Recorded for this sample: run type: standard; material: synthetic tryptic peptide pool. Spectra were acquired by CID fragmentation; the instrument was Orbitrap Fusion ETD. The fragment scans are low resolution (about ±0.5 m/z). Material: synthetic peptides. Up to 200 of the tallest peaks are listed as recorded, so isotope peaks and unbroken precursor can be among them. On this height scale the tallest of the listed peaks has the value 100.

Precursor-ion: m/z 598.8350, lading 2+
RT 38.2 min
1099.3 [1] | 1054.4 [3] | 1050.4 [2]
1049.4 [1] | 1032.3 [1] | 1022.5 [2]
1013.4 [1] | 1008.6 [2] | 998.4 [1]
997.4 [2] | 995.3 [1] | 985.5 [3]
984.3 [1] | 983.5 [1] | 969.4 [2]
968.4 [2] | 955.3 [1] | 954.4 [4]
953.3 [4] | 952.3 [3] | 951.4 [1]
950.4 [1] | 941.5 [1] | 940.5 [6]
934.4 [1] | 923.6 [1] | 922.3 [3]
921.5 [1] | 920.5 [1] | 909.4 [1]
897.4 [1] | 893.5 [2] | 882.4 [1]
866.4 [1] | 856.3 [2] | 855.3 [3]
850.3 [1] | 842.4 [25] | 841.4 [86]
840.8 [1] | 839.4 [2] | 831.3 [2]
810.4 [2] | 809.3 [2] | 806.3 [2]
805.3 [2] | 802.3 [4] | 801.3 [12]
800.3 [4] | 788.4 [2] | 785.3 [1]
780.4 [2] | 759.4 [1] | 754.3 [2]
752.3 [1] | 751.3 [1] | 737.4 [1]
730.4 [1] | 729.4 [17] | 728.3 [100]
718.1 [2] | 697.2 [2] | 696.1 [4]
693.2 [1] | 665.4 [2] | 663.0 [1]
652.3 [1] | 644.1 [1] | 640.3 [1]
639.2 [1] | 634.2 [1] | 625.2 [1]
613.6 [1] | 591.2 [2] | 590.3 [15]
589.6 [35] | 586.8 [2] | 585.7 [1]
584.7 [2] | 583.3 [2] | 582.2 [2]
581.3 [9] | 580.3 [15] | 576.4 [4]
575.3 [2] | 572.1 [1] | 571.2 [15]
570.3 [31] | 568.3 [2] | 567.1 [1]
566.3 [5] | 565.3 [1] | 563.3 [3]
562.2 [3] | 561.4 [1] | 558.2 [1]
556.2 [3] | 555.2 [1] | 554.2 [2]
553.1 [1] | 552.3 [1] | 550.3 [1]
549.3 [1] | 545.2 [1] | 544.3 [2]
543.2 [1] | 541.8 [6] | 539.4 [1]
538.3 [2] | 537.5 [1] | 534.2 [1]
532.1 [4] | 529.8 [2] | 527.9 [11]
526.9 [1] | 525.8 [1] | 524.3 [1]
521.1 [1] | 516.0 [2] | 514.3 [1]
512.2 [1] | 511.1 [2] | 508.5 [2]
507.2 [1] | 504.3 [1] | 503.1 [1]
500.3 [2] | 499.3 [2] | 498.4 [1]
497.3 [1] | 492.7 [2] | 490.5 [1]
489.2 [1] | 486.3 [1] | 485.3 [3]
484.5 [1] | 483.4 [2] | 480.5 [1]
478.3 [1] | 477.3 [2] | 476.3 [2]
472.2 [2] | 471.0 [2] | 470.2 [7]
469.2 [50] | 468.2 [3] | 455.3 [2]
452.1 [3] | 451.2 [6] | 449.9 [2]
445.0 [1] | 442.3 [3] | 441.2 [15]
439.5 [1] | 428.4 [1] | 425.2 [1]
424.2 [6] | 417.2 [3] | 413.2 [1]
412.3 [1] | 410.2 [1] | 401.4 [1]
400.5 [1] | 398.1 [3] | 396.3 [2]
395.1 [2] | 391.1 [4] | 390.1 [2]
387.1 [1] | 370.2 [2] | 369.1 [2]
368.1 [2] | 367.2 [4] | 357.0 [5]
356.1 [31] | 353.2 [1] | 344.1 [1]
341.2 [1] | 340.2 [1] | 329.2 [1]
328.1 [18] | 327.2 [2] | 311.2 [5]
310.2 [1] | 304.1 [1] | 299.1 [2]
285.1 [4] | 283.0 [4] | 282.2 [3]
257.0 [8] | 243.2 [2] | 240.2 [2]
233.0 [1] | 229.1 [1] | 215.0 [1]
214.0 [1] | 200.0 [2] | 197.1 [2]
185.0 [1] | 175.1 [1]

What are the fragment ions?
417.2	y3
532.1	y4
728.3	y6
841.4	y7
940.5	y8
1054.4	y10
527.9	y10++
563.3	y11++
257.0	b4
356.1	b5
469.2	b6
566.3	b7
665.4	b8
1022.5	b11
451.2	b6-H2O
328.1	a5
441.2	a6
589.6	prec-H2O++
357.0	b5 isotope
470.2	b6 isotope
729.4	y6 isotope
842.4	y7 isotope
941.5	y8 isotope

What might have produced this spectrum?
AAGGVLPVDLER, probability 99%

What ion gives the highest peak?
Peak at m/z 728.3, assigned y6: the last 6 residues (PVDLER), charge 1+.